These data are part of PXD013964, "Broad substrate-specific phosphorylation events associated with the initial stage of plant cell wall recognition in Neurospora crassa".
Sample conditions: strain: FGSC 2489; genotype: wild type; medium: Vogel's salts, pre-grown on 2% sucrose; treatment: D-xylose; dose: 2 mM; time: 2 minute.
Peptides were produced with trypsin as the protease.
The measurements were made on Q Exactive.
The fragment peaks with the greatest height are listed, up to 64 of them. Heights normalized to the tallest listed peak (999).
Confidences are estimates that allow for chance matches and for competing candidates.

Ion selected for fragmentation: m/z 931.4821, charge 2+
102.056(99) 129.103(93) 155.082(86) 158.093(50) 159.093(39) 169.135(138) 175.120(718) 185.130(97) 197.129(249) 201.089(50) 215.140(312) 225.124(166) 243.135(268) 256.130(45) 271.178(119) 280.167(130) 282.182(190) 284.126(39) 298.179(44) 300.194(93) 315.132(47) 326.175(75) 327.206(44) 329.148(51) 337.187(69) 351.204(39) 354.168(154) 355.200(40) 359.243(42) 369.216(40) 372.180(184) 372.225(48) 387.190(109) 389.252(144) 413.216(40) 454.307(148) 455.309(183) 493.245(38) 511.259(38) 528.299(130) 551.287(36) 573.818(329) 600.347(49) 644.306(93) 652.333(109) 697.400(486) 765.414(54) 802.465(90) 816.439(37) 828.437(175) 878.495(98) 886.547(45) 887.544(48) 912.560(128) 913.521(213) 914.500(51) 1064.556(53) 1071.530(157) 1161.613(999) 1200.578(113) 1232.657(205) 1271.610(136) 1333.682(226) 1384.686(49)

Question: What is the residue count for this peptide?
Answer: Peptide length = 19 residues.

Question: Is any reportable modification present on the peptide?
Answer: No modifications to list.

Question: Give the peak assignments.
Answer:
y1 +R 175.12
y5 551.29
y6 +T 652.33
y7 +L 765.41
y8 +L 878.50
y10 +GE 1064.56
y11 +P 1161.61
y12 +A 1232.66
y13 +T 1333.68
y1-NH3 158.09
b4-H2O 315.13
b6-H2O 511.26
internal TGP 256.13
internal PVT-H2O 280.17
internal PGE 284.13
internal PVT 298.18
internal TGPV 355.20
internal PVTA 369.22
imm E 102.06

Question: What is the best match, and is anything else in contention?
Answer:
1) SSTGPVTAPGELLTSSTTR	99%

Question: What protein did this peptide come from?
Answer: P-type Na(+) transporter (ena-1, Q1K506), residues 444 to 462.

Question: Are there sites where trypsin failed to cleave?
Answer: Zero missed sites.